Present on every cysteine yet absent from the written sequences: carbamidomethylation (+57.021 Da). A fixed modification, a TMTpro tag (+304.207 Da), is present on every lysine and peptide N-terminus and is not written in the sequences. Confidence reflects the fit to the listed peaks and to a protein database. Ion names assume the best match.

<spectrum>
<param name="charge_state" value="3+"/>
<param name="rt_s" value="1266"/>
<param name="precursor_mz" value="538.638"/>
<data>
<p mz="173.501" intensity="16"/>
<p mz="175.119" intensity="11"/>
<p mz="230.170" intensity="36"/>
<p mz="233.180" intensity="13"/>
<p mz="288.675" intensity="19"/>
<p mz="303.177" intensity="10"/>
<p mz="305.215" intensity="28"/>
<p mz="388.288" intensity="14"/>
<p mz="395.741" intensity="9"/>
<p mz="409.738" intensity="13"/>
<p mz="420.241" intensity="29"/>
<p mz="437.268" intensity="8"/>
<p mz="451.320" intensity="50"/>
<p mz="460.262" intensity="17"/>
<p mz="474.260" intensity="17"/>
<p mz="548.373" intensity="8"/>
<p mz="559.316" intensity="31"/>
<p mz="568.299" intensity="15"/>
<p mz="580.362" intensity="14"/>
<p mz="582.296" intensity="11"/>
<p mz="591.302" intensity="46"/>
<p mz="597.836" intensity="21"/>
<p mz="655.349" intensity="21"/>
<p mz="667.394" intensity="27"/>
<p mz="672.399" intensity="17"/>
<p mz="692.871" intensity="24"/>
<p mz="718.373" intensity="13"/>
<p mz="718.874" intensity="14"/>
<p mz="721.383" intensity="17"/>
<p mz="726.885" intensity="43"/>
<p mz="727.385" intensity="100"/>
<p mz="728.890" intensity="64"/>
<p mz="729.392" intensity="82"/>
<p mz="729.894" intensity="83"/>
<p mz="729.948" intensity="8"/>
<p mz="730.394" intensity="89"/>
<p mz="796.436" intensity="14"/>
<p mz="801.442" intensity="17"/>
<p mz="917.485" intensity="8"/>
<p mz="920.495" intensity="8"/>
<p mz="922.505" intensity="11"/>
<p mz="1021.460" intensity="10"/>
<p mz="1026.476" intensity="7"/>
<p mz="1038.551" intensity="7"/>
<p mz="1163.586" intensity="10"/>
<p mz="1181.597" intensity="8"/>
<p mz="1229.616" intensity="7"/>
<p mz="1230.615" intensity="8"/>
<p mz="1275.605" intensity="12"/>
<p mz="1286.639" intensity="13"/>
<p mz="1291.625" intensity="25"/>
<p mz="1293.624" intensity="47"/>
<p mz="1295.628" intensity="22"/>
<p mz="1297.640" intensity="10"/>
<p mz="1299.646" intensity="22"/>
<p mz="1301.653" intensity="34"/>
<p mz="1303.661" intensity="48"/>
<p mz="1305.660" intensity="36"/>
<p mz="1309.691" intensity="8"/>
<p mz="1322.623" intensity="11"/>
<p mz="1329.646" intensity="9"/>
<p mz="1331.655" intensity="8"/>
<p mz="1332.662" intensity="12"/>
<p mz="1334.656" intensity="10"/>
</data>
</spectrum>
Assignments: y1 +K 451.320, y2 +E 580.362, y3 +S 667.394, y4 +E 796.436, y7^2 +RLE 597.836, b1 +D 420.241, b2^2 +R 288.675, b4^2 +LE 409.738, b5^2 +E 474.260, b7 +SE 1163.586, b7^2 582.296, b2-NH3 559.316, b3-NH3 672.399, b4-NH3 801.442, tag ion 305.215
Putative peptide: DRLEESEK
How sure: 0.99
Other candidates: none in contention
Modifications: only the fixed ones | Elemental formula: C56[13C]14H118N14[15N]4O24 | Bonds covered: 6 of 7 | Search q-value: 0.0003 | Source protein: Kinesin family member 13B (Kif13b, A0ABK0LK29) | Species: Rattus norvegicus | Precursor neutral mass: 1612.892 Da

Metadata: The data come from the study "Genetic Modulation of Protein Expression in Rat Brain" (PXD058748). Origin (species): Rattus norvegicus. Conditions of this sample: material: whole brain. Protease used: trypsin. Which instrument and fragmentation? Orbitrap Fusion and HCD.